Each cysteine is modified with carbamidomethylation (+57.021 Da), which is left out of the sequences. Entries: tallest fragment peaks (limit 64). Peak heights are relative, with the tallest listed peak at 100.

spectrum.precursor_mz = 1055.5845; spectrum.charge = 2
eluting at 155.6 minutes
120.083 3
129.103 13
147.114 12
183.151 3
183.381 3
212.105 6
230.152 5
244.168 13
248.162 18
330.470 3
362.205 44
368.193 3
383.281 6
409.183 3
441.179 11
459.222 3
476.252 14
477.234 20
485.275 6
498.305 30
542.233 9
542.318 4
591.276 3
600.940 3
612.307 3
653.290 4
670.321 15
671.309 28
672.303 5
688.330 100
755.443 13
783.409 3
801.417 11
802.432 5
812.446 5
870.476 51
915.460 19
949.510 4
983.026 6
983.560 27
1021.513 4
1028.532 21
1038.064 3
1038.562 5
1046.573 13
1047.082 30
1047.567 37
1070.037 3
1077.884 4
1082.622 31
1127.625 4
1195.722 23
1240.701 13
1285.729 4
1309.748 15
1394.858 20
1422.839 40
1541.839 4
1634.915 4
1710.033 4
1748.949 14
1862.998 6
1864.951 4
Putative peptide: LIRDGSIDLVINLPNN[+0.9840]NTK (50%); else LIRDGSIDLVINLPN[+0.9840]NNTK (45%)
Protein: Carbamoyl-phosphate synthase [ammonia], mitochondrial (CPS1, P31327); Position in protein: 1426-1444; Protein's organism: Homo sapiens; Precursor neutral mass: 2109.154 Da
Fragment assignments (top candidate): 129.103 -> y1-H2O | 147.114 -> y1 | 212.105 -> internal-PN | 230.152 -> y2-H2O | 248.162 -> y2 | 362.205 -> y3 | 383.281 -> b3 | 441.179 -> internal-PNN[+0.9840]N | 459.222 -> y4-H2O | 477.234 -> y4 | 498.305 -> b4 | 591.276 -> y5 | 670.321 -> y6-H2O | 671.309 -> y6-NH3 | 688.330 -> y6 | 755.443 -> b7 | 783.409 -> y7-H2O | 801.417 -> y7 | 870.476 -> b8 | 915.460 -> y8 | 983.560 -> b9 | 1028.532 -> y9 | 1046.573 -> p-H2O(2+) | 1047.082 -> p-NH3(2+) | 1082.622 -> b10 | 1127.625 -> y10 | 1195.722 -> b11 | 1240.701 -> y11 | 1309.748 -> b12 | 1422.839 -> b13 | 1748.949 -> b16 | 1862.998 -> b17

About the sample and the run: The sample was sourced from Homo sapiens. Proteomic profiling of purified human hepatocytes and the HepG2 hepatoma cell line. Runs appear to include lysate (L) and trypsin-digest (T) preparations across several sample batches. Conditions of this sample: method: Q Exactive, LC-MS/MS. The digestion used trypsin. Precursors were fragmented using HCD.